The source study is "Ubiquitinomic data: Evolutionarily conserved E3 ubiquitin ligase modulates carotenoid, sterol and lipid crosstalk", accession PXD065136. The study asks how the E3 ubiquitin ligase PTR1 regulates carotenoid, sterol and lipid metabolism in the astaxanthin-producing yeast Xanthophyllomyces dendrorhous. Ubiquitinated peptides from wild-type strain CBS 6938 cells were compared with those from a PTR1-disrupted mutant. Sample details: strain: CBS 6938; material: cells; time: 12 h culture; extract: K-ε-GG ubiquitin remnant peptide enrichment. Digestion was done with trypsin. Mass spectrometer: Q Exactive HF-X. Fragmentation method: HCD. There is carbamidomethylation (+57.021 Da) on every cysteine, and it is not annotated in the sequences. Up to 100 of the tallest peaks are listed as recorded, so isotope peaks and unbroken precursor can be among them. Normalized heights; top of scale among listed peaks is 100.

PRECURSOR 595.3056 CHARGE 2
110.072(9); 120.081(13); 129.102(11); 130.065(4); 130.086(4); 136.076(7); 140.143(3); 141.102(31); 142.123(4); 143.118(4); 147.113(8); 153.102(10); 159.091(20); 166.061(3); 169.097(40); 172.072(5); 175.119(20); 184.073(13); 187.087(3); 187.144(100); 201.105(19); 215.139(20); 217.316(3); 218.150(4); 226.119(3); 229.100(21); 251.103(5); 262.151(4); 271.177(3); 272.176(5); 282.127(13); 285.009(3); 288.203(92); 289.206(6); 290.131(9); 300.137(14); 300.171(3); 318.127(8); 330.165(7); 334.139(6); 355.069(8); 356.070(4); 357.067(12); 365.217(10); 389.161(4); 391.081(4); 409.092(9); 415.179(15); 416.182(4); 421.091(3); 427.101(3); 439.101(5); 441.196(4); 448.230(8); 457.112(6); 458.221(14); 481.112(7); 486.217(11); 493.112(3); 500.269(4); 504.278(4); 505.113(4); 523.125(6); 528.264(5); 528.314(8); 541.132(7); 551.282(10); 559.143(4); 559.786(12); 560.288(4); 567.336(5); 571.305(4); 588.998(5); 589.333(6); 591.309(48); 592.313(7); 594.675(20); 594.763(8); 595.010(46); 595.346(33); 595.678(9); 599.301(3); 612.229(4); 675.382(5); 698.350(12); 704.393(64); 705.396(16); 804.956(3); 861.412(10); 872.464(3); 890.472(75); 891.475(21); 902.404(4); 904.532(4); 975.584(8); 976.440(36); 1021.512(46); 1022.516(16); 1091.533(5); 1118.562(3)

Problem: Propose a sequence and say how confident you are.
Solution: APMWLSTDLR
Confidence in the match: firm, 99%

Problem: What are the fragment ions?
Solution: 175.119 y1 +R, 288.203 y2 +L, 504.278 y4 +TD, 591.309 y5 +S, 704.393 y6 +L, 890.472 y7 +W, 1021.512 y8 +M, 1118.562 y9 +P, 559.786 y9^2, 169.097 b2 +AP, 300.137 b3 +M, 486.217 b4 +W, 599.301 b5 +L, 902.404 b8 +STD, 271.177 y2-NH3, 872.464 y7-H2O, 282.127 b3-H2O, 141.102 a2, 458.221 a4, 571.305 a5, 201.105 PM-CO internal, 229.100 PM internal, 272.176 WL-CO internal, 290.131 MW-CO internal, 300.171 WL internal, 318.127 MW internal, 415.179 PMW internal, 528.264 PMWL internal, 159.091 immonium W, 289.206 y2 M+1, 416.182 PMW internal M+1, 560.288 y9^2 M+1, 592.313 y5 M+1, 705.396 y6 M+1, 891.475 y7 M+1, 1022.516 y8 M+1
Likely interfering peptide: TIDYFGEFAK/2 at m/z 595.79, with 147.113 y1, 215.139 b2, 218.150 y2, 330.165 b3, 365.217 y3, 551.282 y5, 698.350 y6, 861.412 y7, 976.440 y8